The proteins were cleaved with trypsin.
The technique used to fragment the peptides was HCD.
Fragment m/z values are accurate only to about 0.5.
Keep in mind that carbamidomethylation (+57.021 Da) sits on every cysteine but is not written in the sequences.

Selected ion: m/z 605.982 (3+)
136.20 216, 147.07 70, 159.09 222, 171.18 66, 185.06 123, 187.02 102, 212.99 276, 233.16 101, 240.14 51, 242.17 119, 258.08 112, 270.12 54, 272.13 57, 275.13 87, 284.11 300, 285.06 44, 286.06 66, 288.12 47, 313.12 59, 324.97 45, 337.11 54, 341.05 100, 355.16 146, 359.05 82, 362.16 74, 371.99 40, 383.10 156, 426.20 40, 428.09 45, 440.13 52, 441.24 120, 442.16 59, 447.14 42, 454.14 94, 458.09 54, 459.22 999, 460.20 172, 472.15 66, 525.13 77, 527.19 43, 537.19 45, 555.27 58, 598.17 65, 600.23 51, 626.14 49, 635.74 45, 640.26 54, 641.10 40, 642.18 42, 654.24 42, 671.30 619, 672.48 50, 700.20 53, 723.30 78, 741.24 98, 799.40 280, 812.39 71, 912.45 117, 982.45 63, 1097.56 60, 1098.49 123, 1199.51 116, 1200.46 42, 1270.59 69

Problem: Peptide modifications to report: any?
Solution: No reportable modification.

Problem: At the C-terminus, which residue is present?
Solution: K, that is, lysine.

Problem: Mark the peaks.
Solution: 147.07 is y1 +K | 275.13 is y2 +Q | 362.16 is y3 +S | 459.22 is y4 +P | 671.30 is y6 +PD | 799.40 is y7 +K | 912.45 is y8 +L | 1098.49 is y9 +W | 1199.51 is y10 +T | 1270.59 is y11 +A | 635.74 is y11++ | 447.14 is b4 | 258.08 is y2-NH3 | 441.24 is y4-H2O | 654.24 is y6-NH3 | 359.05 is b3-NH3 | 700.20 is b7-H2O | 233.16 is a2 | 159.09 is immonium W | 460.20 is y4 isotope | 672.48 is y6 isotope | 1200.46 is y10 isotope

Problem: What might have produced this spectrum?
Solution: YPDAVATWLKPDPSQK
Posterior probability: 0.99

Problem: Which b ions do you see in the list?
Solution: b4.

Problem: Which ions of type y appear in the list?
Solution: y1, y2, y3, y4, y6, y7, y8, y9, y10 and y11.

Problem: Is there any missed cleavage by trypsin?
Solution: The peptide contains none.